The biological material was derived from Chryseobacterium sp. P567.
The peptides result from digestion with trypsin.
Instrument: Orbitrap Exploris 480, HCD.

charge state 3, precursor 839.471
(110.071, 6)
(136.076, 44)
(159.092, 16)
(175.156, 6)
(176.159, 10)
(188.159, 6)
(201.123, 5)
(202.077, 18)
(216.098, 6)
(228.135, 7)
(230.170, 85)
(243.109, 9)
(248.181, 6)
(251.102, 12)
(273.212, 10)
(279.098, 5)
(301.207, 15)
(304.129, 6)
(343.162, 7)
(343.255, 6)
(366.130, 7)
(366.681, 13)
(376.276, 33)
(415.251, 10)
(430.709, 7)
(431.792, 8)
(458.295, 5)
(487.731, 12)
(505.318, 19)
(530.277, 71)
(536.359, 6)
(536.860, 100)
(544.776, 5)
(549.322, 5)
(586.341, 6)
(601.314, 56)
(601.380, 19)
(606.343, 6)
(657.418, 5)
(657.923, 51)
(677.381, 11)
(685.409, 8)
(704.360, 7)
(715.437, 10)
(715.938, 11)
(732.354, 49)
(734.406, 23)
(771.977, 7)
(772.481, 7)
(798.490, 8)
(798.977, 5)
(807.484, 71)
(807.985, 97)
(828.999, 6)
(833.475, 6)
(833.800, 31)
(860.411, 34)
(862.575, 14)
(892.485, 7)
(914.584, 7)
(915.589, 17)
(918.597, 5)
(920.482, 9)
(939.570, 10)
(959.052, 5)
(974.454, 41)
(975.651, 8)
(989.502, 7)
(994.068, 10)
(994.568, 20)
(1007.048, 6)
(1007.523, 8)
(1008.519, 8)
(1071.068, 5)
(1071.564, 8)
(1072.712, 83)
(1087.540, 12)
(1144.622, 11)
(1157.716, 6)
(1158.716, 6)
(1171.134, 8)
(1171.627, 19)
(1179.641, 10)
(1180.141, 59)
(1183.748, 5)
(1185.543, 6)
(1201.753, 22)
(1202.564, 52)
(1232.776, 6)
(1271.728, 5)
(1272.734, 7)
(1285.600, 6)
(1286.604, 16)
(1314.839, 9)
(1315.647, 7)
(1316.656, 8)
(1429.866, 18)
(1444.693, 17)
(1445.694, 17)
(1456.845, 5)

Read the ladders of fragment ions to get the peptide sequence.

Converting the precursor at m/z 839.471 (3+) to neutral mass gives 2515.391 Da.

Here is the y series, read from the C-terminus and starting from water plus a proton (19.018):
y1 376.276: +357.258 = K(+229.16)
y2 505.318: +129.042 = E
y3 862.575: +357.257 = K(+229.16)
y4 975.651: +113.076 = L/I
y5 1072.712: +97.061 = P
y6 1201.753: +129.041 = E
y7 1314.839: +113.086 = L/I
y8 1429.866: +115.027 = D
The whole peptide (MH+) lies 1086.53 above the last y ion, matching residues left unassigned

b series, N-terminal end first, starting from the mass of a proton (1.007):
b1 301.207: +300.200 = A with the terminal +229.16
b2 415.251: +114.044 = N
b3 530.277: +115.026 = D
b4 601.314: +71.037 = A
b5 732.354: +131.040 = M
b6 860.411: +128.057 = Q
b7 974.454: +114.043 = N
b8 1087.540: +113.086 = L/I
b9 1202.564: +115.024 = D
b10 1315.647: +113.083 = L/I
b11 1444.693: +129.046 = E

Record: peptide (+229.16)-ANDAMQNIDIEPLK(+229.16)EK(+229.16), matched; mass 2515.392 Da, calculated. Note that the steps do not separate L from I.

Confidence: 0.99
Interpreted peaks: 376.276 = y1; 505.318 = y2; 862.575 = y3; 431.792 = y3^2+; 975.651 = y4; 1072.712 = y5; 536.860 = y5^2+; 1201.753 = y6; 601.380 = y6^2+; 1314.839 = y7; 657.923 = y7^2+; 1429.866 = y8; 715.437 = y8^2+; 771.977 = y9^2+; 828.999 = y10^2+; 994.068 = y13^2+; 301.207 = b1; 415.251 = b2; 530.277 = b3; 601.314 = b4; 732.354 = b5; 860.411 = b6; 974.454 = b7; 1087.540 = b8; 1202.564 = b9; 1315.647 = b10; 1444.693 = b11; 1071.068 = b15^2+; 1183.748 = y6-18; 1185.543 = b9-17; 273.212 = a1; 704.360 = a5; 833.475 = p-18^3+; 833.800 = p-17^3+; 228.135 = internal-NI; 243.109 = internal-QN; 343.162 = internal-NID; 230.170 = whole tag; 715.938 = y8^2+ isotope; 772.481 = y9^2+ isotope; 994.568 = y13^2+ isotope; 1071.564 = b15^2+ isotope; 1316.656 = b10 isotope; 1445.694 = b11 isotope